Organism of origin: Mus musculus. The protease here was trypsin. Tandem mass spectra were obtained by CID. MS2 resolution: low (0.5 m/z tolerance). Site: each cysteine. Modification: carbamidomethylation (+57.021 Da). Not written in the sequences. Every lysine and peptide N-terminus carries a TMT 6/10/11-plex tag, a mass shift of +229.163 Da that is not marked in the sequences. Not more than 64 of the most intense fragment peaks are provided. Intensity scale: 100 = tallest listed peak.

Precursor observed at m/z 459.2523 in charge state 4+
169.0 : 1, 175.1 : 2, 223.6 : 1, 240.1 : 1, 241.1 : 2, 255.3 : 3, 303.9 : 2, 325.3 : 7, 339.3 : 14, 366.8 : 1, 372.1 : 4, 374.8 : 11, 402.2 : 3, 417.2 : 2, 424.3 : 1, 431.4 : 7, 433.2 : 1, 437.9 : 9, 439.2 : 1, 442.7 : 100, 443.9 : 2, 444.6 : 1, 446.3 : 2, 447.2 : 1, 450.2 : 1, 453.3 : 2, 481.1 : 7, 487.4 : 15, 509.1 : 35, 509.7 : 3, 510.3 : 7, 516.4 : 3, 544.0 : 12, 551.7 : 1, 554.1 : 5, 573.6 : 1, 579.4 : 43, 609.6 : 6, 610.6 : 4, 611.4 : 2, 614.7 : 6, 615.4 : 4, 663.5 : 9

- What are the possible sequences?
  AAHPAAIVAAGGGDRDR
Conf.: 0.99
Competing matches: none found

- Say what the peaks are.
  {"442.7": "y14³⁺", "579.4": "y12²⁺", "509.1": "b3", "487.4": "y10²⁺", "339.3": "b5²⁺", "544.0": "y11²⁺", "374.8": "b6²⁺", "437.9": "y9²⁺", "663.5": "y14²⁺", "431.4": "b7²⁺", "325.3": "y10³⁺", "614.7": "y13²⁺", "372.1": "b2", "516.4": "b9²⁺", "402.2": "y8²⁺", "255.3": "b3²⁺", "175.1": "y1"}

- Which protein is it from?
  A-kinase anchoring protein 17A (Akap17a, A0AAA9WW07), residues 631 to 647.

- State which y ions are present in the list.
  y1, y8, y9, y10, y11, y12, y13 and y14.

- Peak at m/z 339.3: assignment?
  That's b5²⁺ at m/z 339.3, in other words the first 5 residues (AAHPA), charge 2+.

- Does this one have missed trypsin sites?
  1 missed: after R15.